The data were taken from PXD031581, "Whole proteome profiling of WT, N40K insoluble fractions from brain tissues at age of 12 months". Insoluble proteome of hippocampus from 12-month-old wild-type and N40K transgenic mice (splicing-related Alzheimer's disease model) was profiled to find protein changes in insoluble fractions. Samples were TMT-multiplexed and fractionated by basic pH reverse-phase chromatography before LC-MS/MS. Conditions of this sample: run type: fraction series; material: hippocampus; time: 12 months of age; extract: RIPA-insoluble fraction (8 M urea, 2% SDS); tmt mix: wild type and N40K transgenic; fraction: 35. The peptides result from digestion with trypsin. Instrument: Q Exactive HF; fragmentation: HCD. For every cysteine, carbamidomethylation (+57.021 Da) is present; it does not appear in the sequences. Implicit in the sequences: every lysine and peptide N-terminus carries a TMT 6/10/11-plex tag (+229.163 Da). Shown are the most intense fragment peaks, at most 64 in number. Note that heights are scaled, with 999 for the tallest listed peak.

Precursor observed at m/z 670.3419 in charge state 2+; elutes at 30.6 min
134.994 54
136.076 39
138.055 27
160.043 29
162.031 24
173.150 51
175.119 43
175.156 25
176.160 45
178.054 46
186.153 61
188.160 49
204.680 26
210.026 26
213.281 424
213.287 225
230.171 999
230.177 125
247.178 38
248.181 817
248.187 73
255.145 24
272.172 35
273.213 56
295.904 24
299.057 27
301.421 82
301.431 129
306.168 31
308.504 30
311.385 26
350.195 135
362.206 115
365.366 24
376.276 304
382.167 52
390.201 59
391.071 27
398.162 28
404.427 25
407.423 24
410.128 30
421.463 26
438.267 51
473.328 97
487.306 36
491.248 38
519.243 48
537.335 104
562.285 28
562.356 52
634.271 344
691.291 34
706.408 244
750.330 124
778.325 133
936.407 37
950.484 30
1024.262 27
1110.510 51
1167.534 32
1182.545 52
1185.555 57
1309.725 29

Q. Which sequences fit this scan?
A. CEDGSWK (confident)

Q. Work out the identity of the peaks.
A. 230.171 [whole tag] | 362.206 [a1] | 376.276 [y1] | 390.201 [b1] | 491.248 [a2] | 519.243 [b2] | 562.356 [y2] | 634.271 [b3] | 691.291 [b4] | 706.408 [y4] | 750.330 [a5] | 778.325 [b5] | 950.484 [y6]